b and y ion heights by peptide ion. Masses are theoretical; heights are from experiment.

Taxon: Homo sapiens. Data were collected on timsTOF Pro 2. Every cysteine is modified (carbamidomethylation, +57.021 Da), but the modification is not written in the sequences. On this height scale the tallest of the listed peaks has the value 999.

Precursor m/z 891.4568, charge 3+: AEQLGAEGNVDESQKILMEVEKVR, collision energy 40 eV
productMz 201.087, int 609, ann b2
productMz 274.187, int 110, ann y2
productMz 329.146, int 999, ann b3
productMz 442.230, int 130, ann b4
productMz 531.325, int 450, ann y4
productMz 570.288, int 100, ann b6
productMz 630.393, int 120, ann y5
productMz 699.331, int 549, ann b7
productMz 756.352, int 210, ann b8
productMz 794.940, int 120, ann y13^2
productMz 890.476, int 220, ann y7
productMz 891.947, int 260, ann b17^2
productMz 959.009, int 340, ann y16^2
productMz 969.464, int 280, ann b10
productMz 987.520, int 559, ann y17^2
productMz 1003.560, int 370, ann y8
productMz 1052.041, int 290, ann y18^2
productMz 1087.560, int 350, ann y19^2
productMz 1116.070, int 100, ann y20^2
productMz 1172.612, int 220, ann y21^2
productMz 1236.642, int 509, ann y22^2
productMz 1459.830, int 470, ann y12

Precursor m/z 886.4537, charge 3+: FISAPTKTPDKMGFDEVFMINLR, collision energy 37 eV
productMz 261.160, int 709, ann b2
productMz 348.192, int 177, ann b3
productMz 397.223, int 387, ann y6^2
productMz 402.246, int 161, ann y3
productMz 419.229, int 419, ann b4
productMz 515.330, int 822, ann y4
productMz 529.779, int 177, ann b10^2
productMz 593.827, int 435, ann b11^2
productMz 617.329, int 193, ann b6
productMz 642.326, int 548, ann y10^2
productMz 646.370, int 644, ann y5
productMz 659.347, int 548, ann b12^2
productMz 687.858, int 580, ann b13^2
productMz 761.392, int 387, ann b14^2
productMz 793.439, int 548, ann y6
productMz 800.405, int 806, ann y13^2
productMz 846.472, int 951, ann b8
productMz 883.427, int 644, ann b16^2
productMz 892.507, int 161, ann y7
productMz 906.445, int 790, ann y15^2
productMz 932.961, int 999, ann b17^2
productMz 956.968, int 628, ann y16^2
productMz 1021.550, int 564, ann y8
productMz 1058.552, int 193, ann b10
productMz 1071.540, int 967, ann y18^2
productMz 1072.016, int 354, ann b19^2
productMz 1120.066, int 677, ann y19^2
productMz 1128.558, int 451, ann b20^2
productMz 1136.577, int 370, ann y9
productMz 1155.585, int 403, ann y20^2
productMz 1199.101, int 919, ann y21^2
productMz 1283.645, int 677, ann y10
productMz 1340.667, int 177, ann y11
productMz 1471.707, int 177, ann y12

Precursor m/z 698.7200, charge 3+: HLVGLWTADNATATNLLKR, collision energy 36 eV
productMz 251.150, int 552, ann b2
productMz 350.219, int 542, ann b3
productMz 353.705, int 380, ann b6^2
productMz 372.740, int 266, ann y6^2
productMz 404.229, int 247, ann b7^2
productMz 407.240, int 238, ann b4
productMz 408.259, int 238, ann y7^2
productMz 416.298, int 523, ann y3
productMz 458.782, int 495, ann y8^2
productMz 494.301, int 561, ann y9^2
productMz 520.324, int 733, ann b5
productMz 529.382, int 390, ann y4
productMz 551.322, int 95, ann y10^2
productMz 554.283, int 323, ann b10^2
productMz 589.801, int 342, ann b11^2
productMz 608.836, int 238, ann y11^2
productMz 640.325, int 105, ann b12^2
productMz 643.425, int 628, ann y5
productMz 644.354, int 200, ann y12^2
productMz 694.878, int 780, ann y13^2
productMz 706.404, int 999, ann b6
productMz 726.367, int 209, ann b14^2
productMz 744.473, int 894, ann y6
productMz 787.918, int 485, ann y14^2
productMz 807.451, int 447, ann b7
productMz 815.510, int 780, ann y7
productMz 872.971, int 105, ann y16^2
productMz 878.488, int 342, ann b8
productMz 916.557, int 714, ann y8
productMz 922.505, int 257, ann y17^2
productMz 987.595, int 419, ann y9
productMz 993.515, int 200, ann b9
productMz 1101.637, int 238, ann y10
productMz 1107.558, int 333, ann b10
productMz 1178.595, int 323, ann b11
productMz 1216.664, int 552, ann y11
productMz 1287.702, int 485, ann y12
productMz 1388.749, int 105, ann y13
productMz 1574.828, int 124, ann y14

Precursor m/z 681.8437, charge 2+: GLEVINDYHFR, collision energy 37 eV
productMz 300.155, int 623, ann b3
productMz 322.187, int 202, ann y2
productMz 399.224, int 288, ann b4
productMz 459.246, int 127, ann y3
productMz 512.308, int 49, ann b5
productMz 622.310, int 702, ann y4
productMz 737.337, int 286, ann y5
productMz 851.379, int 999, ann y6
productMz 904.441, int 105, ann b8
productMz 964.464, int 857, ann y7
productMz 1063.532, int 337, ann y8
productMz 1192.575, int 180, ann y9

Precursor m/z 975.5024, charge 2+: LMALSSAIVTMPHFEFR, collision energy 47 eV
productMz 245.132, int 373, ann b2
productMz 316.169, int 329, ann b3
productMz 322.187, int 263, ann y2
productMz 429.253, int 329, ann b4
productMz 451.230, int 285, ann y3
productMz 516.285, int 516, ann b5
productMz 598.298, int 230, ann y4
productMz 603.317, int 406, ann b6
productMz 674.354, int 746, ann b7
productMz 735.357, int 384, ann y5
productMz 787.438, int 724, ann b8
productMz 832.410, int 736, ann y6
productMz 886.507, int 252, ann b9
productMz 963.451, int 362, ann y7
productMz 1064.498, int 615, ann y8
productMz 1163.567, int 999, ann y9
productMz 1276.651, int 648, ann y10
productMz 1347.688, int 659, ann y11
productMz 1352.707, int 252, ann b13
productMz 1434.720, int 252, ann y12
productMz 1521.752, int 252, ann y13
productMz 1634.836, int 143, ann y14

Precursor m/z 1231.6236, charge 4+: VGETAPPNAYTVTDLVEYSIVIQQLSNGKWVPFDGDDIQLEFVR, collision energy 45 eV
productMz 387.187, int 200, ann b4
productMz 421.256, int 182, ann y3
productMz 458.225, int 200, ann b5
productMz 550.298, int 890, ann y4
productMz 555.277, int 182, ann b6
productMz 663.382, int 418, ann y5
productMz 775.878, int 999, ann y13^2
productMz 791.441, int 836, ann y6
productMz 1111.547, int 400, ann y19^2
productMz 1168.089, int 200, ann y20^2
productMz 1352.690, int 363, ann y23^2
productMz 1402.224, int 236, ann y24^2
productMz 1502.282, int 618, ann y26^2
productMz 1544.796, int 618, ann b29^2
productMz 1550.749, int 490, ann y13
productMz 1637.835, int 381, ann b30^2
productMz 1687.369, int 799, ann b31^2

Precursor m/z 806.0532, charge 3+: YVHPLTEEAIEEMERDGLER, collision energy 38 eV
productMz 356.195, int 130, ann b6^2
productMz 400.198, int 999, ann b3
productMz 474.267, int 284, ann y4
productMz 497.251, int 266, ann b4
productMz 520.756, int 296, ann b9^2
productMz 567.764, int 130, ann y9^2
productMz 610.335, int 142, ann b5
productMz 711.382, int 260, ann b6
productMz 724.346, int 165, ann y12^2
productMz 840.425, int 438, ann b7
productMz 853.388, int 213, ann y14^2
productMz 903.912, int 213, ann y15^2
productMz 960.454, int 160, ann y16^2
productMz 1005.478, int 254, ann y8
productMz 1008.981, int 786, ann y17^2
productMz 1077.510, int 260, ann y18^2
productMz 1121.520, int 130, ann b19^2
productMz 1134.521, int 278, ann y9
productMz 1153.589, int 65, ann b10
productMz 1263.563, int 372, ann y10
productMz 1282.631, int 65, ann b11
productMz 1411.674, int 65, ann b12

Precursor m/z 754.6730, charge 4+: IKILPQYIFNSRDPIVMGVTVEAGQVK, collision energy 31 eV
productMz 355.270, int 420, ann b3
productMz 416.232, int 908, ann y8^2
productMz 431.261, int 681, ann y4
productMz 465.766, int 999, ann y9^2
productMz 468.354, int 465, ann b4
productMz 485.310, int 465, ann b8^2
productMz 502.298, int 238, ann y5
productMz 559.797, int 363, ann y11^2
productMz 615.866, int 114, ann b10^2
productMz 631.341, int 772, ann y6
productMz 693.466, int 307, ann b6
productMz 730.409, int 227, ann y7
productMz 831.457, int 431, ann y8
productMz 849.964, int 114, ann y16^2
productMz 856.529, int 420, ann b7
productMz 900.014, int 238, ann b15^2
productMz 930.525, int 295, ann y9
productMz 949.549, int 522, ann b16^2
productMz 969.613, int 261, ann b8
productMz 987.547, int 511, ann y10
productMz 1015.069, int 114, ann b17^2
productMz 1024.036, int 534, ann y19^2
productMz 1043.579, int 182, ann b18^2
productMz 1093.114, int 443, ann b19^2
productMz 1118.587, int 148, ann y11